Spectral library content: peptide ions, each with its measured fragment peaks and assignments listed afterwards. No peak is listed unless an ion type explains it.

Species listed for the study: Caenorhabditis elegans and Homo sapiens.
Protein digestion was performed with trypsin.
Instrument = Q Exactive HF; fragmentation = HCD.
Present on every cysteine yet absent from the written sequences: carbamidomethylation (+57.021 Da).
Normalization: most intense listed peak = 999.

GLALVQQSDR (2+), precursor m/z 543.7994
84.045	194	Imm-Q-NH3
86.097	999	Imm-L/I
88.040	485	Imm-D
101.071	276	Imm-Q
143.118	711	a2
157.134	236	internal LA-CO
171.113	832	b2
175.120	494	y1
185.129	204	internal LA
228.135	196	internal VQ
242.150	893	b3
505.238	185	y4
616.272	174	y5-NH3
633.296	681	y5
732.364	806	y6
845.445	253	y7
916.485	270	y8
P(correct): 0.99

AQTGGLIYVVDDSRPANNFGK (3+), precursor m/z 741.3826
183.077	762	b2-NH3
200.103	999	b2
204.135	357	y2
216.098	445	internal TGG
228.134	255	internal GGL
235.144	256	internal YV-CO
249.160	177	internal IY-CO
263.141	162	internal YV
277.153	253	internal IY
301.150	164	b3
329.182	593	internal TGGL
351.204	200	y3
376.223	196	internal IYV
465.249	207	y4
495.760	262	y9²⁺
660.318	284	y12²⁺
709.856	271	y13²⁺
747.378	241	y7
791.388	655	y14²⁺
847.929	330	y15²⁺
990.515	563	y9
1012.026	206	y19²⁺
1105.535	213	y10
1220.564	463	y11
1418.701	436	y13
1581.770	551	y14
P(correct): 0.99

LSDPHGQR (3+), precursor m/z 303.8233
70.066	363	Imm-P
84.045	40	Imm-Q-NH3
86.097	999	Imm-L/I
101.071	34	Imm-Q
110.072	210	Imm-H
112.087	41	Imm-R-NH3
158.092	35	y1-NH3
173.129	46	a2
175.072	71	internal SD-CO
175.119	269	y1
183.113	37	b2-H2O
201.123	33	b2
203.066	48	internal SD
207.125	66	internal PH-CO
235.119	132	internal PH
249.133	580	y4²⁺
297.659	417	y5²⁺
360.198	332	y3
497.258	227	y4
594.313	103	y5
P(correct): 0.99